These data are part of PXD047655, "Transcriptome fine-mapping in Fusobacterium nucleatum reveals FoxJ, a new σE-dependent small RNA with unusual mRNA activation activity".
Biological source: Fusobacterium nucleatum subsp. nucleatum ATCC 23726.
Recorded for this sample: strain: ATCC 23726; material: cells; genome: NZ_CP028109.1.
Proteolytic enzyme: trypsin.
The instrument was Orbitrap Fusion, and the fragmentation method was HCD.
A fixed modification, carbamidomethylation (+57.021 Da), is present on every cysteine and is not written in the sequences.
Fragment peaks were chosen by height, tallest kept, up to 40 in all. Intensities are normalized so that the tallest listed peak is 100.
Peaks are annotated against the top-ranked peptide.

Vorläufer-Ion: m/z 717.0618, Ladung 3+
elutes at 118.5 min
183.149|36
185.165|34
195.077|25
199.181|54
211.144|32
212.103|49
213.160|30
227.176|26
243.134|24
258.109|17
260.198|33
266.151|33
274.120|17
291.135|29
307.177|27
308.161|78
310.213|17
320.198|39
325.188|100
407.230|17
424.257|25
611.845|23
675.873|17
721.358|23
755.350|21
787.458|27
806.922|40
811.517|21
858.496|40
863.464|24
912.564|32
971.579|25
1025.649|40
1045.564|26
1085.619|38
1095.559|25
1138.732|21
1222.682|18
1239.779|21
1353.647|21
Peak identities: 260.198 (y_2), 787.458 (y_7), 858.496 (y_8), 971.579 (y_9), 1085.619 (y_10), 1222.682 (y_11), 611.845 (y_11++), 675.873 (y_13++), 806.922 (y_15++), 863.464 (y_16++), 212.103 (b_2), 325.188 (b_3), 424.257 (b_4), 195.077 (b_2-NH3), 307.177 (b_3-H2O), 308.161 (b_3-NH3), 407.230 (b_4-NH3), 183.149 (internal PL-CO), 185.165 (internal LV-CO), 199.181 (internal LI-CO), 211.144 (internal PL), 213.160 (internal LV), 227.176 (internal LI), 243.134 (internal EL), 310.213 (internal PLV)
Match: NPLVIFDGAHNLAGVEELIK - confident, 99%
Molecular formula: C98H157N25O29; Matched intensity: 69%; Cleavages seen: 11 of 19; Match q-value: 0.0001; Protein: Dihydrofolate synthase/folylpolyglutamate synthase (folC, D5RA58); Protein's organism: Fusobacterium nucleatum